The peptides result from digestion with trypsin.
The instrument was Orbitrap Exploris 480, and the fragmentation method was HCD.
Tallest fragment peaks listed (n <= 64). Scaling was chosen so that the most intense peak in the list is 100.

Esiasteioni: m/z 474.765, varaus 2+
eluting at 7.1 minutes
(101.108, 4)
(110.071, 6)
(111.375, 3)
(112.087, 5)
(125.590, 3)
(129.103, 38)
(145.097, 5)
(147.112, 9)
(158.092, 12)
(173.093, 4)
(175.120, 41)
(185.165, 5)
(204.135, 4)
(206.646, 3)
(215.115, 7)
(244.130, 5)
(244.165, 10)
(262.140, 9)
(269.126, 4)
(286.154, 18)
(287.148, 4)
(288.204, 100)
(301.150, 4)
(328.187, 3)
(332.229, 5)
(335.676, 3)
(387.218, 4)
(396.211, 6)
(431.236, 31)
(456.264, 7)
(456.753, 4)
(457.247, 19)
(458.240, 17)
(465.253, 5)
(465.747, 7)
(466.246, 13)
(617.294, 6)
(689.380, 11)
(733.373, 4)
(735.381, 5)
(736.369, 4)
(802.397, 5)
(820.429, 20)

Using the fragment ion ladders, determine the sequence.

Precursor m/z 474.765 at 2+ works out to 947.515 Da neutral mass.

The y-ion series, read from the C-terminus, with a start of 19.018 (water plus a proton):
y1 147.112: +128.094 = K
y2 204.135: +57.023 = G
y3 332.229: +128.094 = K
y ion 689.380: +357.151 = a stretch of undetermined residues
y ion 820.429: +131.049 = M
How far from the last y ion to MH+? 128.09 = K

Sequence with mass gaps: KM[357.151 Da]KGK.

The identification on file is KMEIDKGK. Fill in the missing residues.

EID weighs 357.154, for the gap of 357.151.
Its calculated mass is 947.511 Da, and the precursor gives 947.515.

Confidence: 99%
Interpreted peaks: a1 (101.108), y1-H2O (129.103), y1 (147.112), y2 (204.135), y3 (332.229), prec-NH3++ (466.246), b5 (617.294), y6 (689.380), y7 (820.429)